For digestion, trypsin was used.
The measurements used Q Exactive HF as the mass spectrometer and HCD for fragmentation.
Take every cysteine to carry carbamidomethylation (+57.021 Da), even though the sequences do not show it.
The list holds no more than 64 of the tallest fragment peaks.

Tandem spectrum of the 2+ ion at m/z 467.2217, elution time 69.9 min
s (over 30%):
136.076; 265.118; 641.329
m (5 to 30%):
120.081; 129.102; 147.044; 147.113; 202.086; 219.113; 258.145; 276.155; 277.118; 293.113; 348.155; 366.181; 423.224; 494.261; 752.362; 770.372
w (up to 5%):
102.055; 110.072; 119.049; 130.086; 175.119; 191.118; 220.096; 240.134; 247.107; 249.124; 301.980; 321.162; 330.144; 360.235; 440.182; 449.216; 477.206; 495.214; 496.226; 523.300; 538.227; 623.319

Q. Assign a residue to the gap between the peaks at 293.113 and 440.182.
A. With a residue mass of 147.068, phenylalanine (F) matches the gap of 147.069.

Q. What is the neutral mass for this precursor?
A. (m/z − 1.00728) × 2 = 932.429 Da.

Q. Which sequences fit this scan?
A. YEFAFEK
Posterior probability: 0.99

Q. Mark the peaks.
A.
* 102.06 = imm E
* 120.08 = imm F
* 129.10 = y1-18
* 130.09 = y1-17
* 136.08 = imm Y
* 147.11 = y1
* 191.12 = int. FA-28
* 219.11 = int. FA
* 249.12 = int. EF-28
* 258.15 = y2-18
* 265.12 = a2
* 276.16 = y2
* 277.12 = int. EF
* 293.11 = b2
* 330.14 = int. EFA-18
* 348.16 = int. EFA
* 366.18 = int. FAF
* 423.22 = y3
* 440.18 = b3
* 494.26 = y4
* 623.32 = y5-18
* 641.33 = y5
* 752.36 = y6-18
* 770.37 = y6

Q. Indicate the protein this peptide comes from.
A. Protein yippee-like At3g11230 (At3g11230, Q9C777), residues 83 to 89 (other genes whose proteins hold it: 2).

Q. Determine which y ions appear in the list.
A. y1, y2, y3, y4, y5 and y6.

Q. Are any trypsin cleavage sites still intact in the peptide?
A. Missed cleavages: none.